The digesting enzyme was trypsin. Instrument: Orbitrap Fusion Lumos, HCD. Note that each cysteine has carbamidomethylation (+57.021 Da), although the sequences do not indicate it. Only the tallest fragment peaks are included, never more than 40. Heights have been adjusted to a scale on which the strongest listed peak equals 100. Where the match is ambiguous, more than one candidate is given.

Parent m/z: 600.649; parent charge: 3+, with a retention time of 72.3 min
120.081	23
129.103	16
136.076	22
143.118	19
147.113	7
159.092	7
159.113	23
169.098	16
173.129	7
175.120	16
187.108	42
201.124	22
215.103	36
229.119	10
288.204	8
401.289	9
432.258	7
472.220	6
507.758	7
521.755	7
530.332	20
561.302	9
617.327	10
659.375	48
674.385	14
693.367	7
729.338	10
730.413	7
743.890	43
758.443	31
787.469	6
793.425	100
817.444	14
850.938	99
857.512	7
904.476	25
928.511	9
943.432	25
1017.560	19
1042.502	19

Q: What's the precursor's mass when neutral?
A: The m/z less the proton mass (1.00728), all multiplied by 3, is 1798.925 Da.

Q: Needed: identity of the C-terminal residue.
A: The residue is arginine (R).

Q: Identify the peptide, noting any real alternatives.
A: VDVTRPCDVVEEILR 0.99

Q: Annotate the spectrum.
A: 175.12 = y1, 288.20 = y2, 401.29 = y3, 530.33 = y4, 659.38 = y5, 758.44 = y6, 857.51 = y7, 693.37 = y11 2+, 743.89 = y12 2+, 793.43 = y13 2+, 850.94 = y14 2+, 215.10 = b2, 943.43 = b8, 472.22 = b8 2+, 1042.50 = b9, 521.76 = b9 2+, 187.11 = a2, 173.13 = VT-CO internal, 201.12 = VT internal, 229.12 = VE internal

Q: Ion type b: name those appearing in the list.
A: b2, b8 and b9.